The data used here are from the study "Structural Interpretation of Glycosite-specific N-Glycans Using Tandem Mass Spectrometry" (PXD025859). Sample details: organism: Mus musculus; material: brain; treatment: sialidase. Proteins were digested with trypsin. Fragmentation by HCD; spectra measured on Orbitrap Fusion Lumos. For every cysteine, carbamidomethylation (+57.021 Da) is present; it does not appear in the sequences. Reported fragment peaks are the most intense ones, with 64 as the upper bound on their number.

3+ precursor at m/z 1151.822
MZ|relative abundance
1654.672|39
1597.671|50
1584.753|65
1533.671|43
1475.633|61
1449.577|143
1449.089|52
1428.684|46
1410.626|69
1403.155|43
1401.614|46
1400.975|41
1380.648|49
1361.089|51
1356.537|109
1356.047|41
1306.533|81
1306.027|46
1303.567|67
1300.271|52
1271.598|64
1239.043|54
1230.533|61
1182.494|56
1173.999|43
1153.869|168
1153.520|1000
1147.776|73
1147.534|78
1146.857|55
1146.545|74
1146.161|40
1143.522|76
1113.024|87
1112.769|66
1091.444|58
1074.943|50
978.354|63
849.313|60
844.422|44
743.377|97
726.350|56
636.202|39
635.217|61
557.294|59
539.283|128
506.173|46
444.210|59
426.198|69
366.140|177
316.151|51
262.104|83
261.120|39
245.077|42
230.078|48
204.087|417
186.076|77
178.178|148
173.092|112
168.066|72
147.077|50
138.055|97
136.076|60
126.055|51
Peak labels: 147.077 -> y1; 262.104 -> y2; 506.173 -> y4; 635.217 -> y5; 849.313 -> y7; 978.354 -> y8; 1091.444 -> y9; 1533.671 -> y13; 1074.943 -> y19(2+); 1356.047 -> y24(2+); 1449.089 -> y25(2+); 230.078 -> b2; 444.210 -> b4; 557.294 -> b5; 743.377 -> b6; 844.422 -> b7; 245.077 -> y2-NH3; 1401.614 -> y12-H2O; 426.198 -> b4-H2O; 539.283 -> b5-H2O; 726.350 -> b6-NH3; 1356.537 -> y24(2+) isotope
Candidate: DNLTLWTSDMQGDGEEQNKEALQ(deam)DVEDEN(deam)Q
Certainty: tentative, 50%
Next best: DNLTLWTSDMQGDGEEQNKEALQ(deam)DVEDENQ(deam) (doubtful, 15%); DNLTLWTSDMQGDGEEQN(deam)KEALQDVEDEN(deam)Q (doubtful, 10%); DNLTLWTSDMQGDGEEQ(deam)NKEALQDVEDEN(deam)Q (doubtful, 5%)
Localization is not certain.